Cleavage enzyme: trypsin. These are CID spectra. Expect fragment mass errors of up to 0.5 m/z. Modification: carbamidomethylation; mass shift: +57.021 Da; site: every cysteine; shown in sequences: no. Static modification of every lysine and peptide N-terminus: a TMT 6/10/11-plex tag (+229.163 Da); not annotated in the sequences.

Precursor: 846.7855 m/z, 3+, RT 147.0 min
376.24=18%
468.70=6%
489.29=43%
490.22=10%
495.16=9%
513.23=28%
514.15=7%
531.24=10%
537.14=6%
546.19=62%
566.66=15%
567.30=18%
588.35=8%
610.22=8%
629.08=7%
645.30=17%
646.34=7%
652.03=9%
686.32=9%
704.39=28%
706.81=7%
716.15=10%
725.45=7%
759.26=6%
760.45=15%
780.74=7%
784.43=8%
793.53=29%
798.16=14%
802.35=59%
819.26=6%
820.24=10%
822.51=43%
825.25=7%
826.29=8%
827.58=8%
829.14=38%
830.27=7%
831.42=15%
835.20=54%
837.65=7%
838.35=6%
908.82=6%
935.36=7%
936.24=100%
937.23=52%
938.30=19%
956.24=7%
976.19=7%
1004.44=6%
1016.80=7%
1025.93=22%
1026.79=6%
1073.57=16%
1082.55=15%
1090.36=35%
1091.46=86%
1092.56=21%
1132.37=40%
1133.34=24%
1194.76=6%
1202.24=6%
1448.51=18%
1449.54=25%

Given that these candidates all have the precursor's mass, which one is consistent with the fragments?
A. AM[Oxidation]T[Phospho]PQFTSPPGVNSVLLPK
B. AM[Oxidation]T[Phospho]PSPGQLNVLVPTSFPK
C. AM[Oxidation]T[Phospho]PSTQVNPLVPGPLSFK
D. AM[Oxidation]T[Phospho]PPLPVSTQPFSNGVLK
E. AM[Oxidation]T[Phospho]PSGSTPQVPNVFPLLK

D (AM[Oxidation]T[Phospho]PPLPVSTQPFSNGVLK). b and y ions matched to peaks: 3 for A, 3 for B, 6 for C, 14 for D and 4 for E.

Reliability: 0.99
Peak assignments:
| m/z | ion |
|---|---|
| 936.24 | b6 |
| 546.19 | y8++ |
| 802.35 | y13++ |
| 937.23 | b6 M+1 |
| 489.29 | y2 |
| 1132.37 | b8 |
| 1090.36 | y8 |
| 1133.34 | b8 M+1 |
| 1025.93 | b17++ |
| 1448.51 | b11 |
| 376.24 | y1 |
| 645.30 | y4 |
| 566.66 | b8++ |
| 798.16 | b13-H3PO4++ |
| 716.15 | b11-H2O++ or b11-NH3++ |
| 490.22 | y2 M+1 |
| 610.22 | b9++ or y9++ |
| 588.35 | y3 |
| 935.36 | b7-H3PO4 |
| 629.08 | b3 |
| 646.34 | y4 M+1 |
| 837.65 | b13-H2O++ |
| 759.26 | y5 |
| 838.35 | b6-H3PO4 |